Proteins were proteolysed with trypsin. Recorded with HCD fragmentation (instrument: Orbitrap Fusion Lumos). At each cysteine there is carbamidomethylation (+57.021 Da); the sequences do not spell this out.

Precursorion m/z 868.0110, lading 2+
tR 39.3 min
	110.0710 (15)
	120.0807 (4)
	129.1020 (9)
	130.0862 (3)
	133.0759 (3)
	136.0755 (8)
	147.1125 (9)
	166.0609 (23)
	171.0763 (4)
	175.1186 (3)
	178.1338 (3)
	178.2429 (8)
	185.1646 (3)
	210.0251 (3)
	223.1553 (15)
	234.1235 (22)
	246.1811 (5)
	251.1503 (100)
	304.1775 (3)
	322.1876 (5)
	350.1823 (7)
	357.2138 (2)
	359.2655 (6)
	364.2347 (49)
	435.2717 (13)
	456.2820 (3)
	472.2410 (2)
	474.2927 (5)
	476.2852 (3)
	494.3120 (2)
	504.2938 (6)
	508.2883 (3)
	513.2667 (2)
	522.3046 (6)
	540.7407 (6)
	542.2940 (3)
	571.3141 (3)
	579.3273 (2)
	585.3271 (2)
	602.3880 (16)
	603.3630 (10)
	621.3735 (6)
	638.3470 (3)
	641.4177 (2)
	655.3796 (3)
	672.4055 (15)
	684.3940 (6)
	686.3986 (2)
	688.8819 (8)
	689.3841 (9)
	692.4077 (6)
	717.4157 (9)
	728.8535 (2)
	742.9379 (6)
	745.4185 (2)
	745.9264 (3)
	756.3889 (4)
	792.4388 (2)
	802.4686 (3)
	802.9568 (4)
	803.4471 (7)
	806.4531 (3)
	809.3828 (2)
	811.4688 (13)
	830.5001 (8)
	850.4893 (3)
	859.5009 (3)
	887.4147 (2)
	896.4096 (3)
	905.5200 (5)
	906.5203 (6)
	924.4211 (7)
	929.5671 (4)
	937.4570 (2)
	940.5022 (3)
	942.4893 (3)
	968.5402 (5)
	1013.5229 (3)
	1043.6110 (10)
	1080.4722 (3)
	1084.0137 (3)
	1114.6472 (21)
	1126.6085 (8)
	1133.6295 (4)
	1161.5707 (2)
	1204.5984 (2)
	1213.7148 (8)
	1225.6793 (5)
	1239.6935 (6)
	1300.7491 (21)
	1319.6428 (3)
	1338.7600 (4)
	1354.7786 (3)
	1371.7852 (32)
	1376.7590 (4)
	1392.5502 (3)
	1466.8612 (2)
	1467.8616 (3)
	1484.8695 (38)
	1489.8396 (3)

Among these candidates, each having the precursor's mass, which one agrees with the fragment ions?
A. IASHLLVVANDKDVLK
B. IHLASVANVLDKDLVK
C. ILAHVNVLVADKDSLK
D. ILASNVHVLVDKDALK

Option B.

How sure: 99%
Matched peaks: 110.0710 (imm(H)) | 129.1020 (y1-H2O) | 130.0862 (y1-NH3) | 147.1125 (y1) | 223.1553 (a2) | 246.1811 (y2) | 251.1503 (b2) | 322.1876 (internal-HLA) | 357.2138 (internal-LDK) | 359.2655 (y3) | 364.2347 (b3) | 435.2717 (b4) | 456.2820 (y4-H2O) | 472.2410 (internal-LDKD) | 474.2927 (y4) | 494.3120 (a5) | 504.2938 (b5-H2O) | 522.3046 (b5) | 602.3880 (y5) | 603.3630 (b6-H2O) | 621.3735 (b6) | 686.3986 (y13++) | 688.8819 (b13++) | 689.3841 (b13++ iso1) | 692.4077 (b7) | 717.4157 (y6) | 742.9379 (y14++) | 745.4185 (b14++) | 745.9264 (b14++ iso1) | 802.4686 (y15-H2O++) | 802.9568 (y15-NH3++) | 806.4531 (b8) | 811.4688 (y15++) | 830.5001 (y7) | 859.5009 (prec-NH3++) | 905.5200 (b9) | 906.5203 (b9 iso1) | 929.5671 (y8) | 1043.6110 (y9) | 1114.6472 (y10) | 1133.6295 (b11) | 1213.7148 (y11) | 1300.7491 (y12) | 1371.7852 (y13) | 1376.7590 (b13) | 1466.8612 (y14-H2O) | 1467.8616 (y14-H2O iso1) | 1484.8695 (y14) | 1489.8396 (b14)